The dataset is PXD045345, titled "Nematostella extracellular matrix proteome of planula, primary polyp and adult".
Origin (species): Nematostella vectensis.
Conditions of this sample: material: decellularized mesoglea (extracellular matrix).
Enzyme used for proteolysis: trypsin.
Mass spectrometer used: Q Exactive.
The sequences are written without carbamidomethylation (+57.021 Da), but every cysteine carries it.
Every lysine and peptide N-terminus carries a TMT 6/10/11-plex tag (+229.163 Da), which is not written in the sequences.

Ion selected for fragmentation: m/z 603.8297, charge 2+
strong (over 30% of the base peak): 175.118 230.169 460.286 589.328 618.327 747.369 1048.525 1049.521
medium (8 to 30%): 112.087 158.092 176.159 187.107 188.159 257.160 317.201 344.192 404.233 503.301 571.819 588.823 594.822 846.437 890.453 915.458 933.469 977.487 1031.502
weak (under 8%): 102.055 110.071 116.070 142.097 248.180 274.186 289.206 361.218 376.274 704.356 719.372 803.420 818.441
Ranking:
1. SSVDEVSVR: almost certain
Calculated monoisotopic mass: 1205.6455 Da; Bonds covered: 8 of 8; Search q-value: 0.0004; Source protein: Uncharacterized protein (NEMVEDRAFT_v1g221287, A7T2A4); Protein positions: 673-681; Protein's organism: Nematostella vectensis; Residues whose order the peaks leave open: none
Explained peaks: 102.055 -> imm. E, 112.087 -> imm. R-NH3, 158.092 -> y1-NH3, 175.118 -> y1, 187.107 -> internal SV, 230.169 -> intact tag, 257.160 -> y2-NH3, 274.186 -> y2, 289.206 -> a1, 317.201 -> b1, 344.192 -> y3-NH3, 361.218 -> y3, 404.233 -> b2, 460.286 -> y4, 503.301 -> b3, 589.328 -> y5, 594.822 -> precursor-H2O++, 618.327 -> b4, 704.356 -> y6, 719.372 -> a5, 747.369 -> b5, 803.420 -> y7, 818.441 -> a6, 846.437 -> b6, 890.453 -> y8, 915.458 -> b7-H2O, 933.469 -> b7